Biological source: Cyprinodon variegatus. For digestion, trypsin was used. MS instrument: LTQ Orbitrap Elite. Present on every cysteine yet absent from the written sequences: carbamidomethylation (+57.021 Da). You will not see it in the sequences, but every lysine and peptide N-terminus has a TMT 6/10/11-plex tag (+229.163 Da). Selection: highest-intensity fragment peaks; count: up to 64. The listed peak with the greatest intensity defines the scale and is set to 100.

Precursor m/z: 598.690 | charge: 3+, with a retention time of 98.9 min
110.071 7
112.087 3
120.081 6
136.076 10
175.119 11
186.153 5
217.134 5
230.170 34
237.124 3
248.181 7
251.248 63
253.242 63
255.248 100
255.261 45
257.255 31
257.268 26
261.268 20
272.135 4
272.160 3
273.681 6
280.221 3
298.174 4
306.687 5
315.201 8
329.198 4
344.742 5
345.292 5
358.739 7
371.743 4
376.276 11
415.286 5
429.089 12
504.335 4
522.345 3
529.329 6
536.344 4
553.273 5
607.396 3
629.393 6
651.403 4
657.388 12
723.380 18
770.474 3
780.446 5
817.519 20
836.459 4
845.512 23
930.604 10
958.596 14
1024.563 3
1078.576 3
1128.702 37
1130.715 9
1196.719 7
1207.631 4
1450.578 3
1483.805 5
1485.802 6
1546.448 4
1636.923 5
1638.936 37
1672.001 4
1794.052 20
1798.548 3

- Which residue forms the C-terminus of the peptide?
  That is arginine (R).

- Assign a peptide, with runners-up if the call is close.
  KEELIGITYNR
How sure: 99%

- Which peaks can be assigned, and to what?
  112.09 = imm. R-17; 136.08 = imm. Y; 175.12 = y1; 230.17 = whole tag; 272.14 = y2-17; 358.74 = b2(2+); 536.34 = b5(2+); 553.27 = y4; 723.38 = y6; 817.52 = a3; 836.46 = y7; 845.51 = b3; 930.60 = a4; 958.60 = b4; 1128.70 = b6; 1207.63 = y10; 1794.05 = parent